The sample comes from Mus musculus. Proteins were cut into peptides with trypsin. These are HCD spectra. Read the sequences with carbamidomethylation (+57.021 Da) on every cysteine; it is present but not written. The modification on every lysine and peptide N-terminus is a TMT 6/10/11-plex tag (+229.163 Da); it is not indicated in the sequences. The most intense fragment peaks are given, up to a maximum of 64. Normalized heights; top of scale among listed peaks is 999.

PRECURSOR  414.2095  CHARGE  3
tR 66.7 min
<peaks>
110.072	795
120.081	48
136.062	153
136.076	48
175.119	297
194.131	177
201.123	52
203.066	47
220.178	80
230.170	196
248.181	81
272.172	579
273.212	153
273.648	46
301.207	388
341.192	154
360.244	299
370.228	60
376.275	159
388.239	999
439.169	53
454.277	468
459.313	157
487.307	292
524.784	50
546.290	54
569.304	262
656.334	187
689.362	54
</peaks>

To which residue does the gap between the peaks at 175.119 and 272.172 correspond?
With a residue mass of 97.053, proline (P) matches the gap of 97.053.

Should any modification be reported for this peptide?
Yes (phosphorylation on S7).

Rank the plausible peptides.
{"ASVSDLS[Phospho]PR": "very high"}

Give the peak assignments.
175.12 is y1, 203.07 is int(SD), 230.17 is tag ion, 272.17 is y2, 273.21 is a1, 301.21 is b1, 341.19 is y3-H3PO4, 360.24 is a2, 370.23 is b2-H2O, 388.24 is b2, 439.17 is y3, 454.28 is y4-H3PO4, 459.31 is a3, 487.31 is b3, 569.30 is y5-H3PO4, 656.33 is y6-H3PO4, 689.36 is b5

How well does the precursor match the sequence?
A theoretical m/z of 414.2094 puts the error at +0.3 ppm.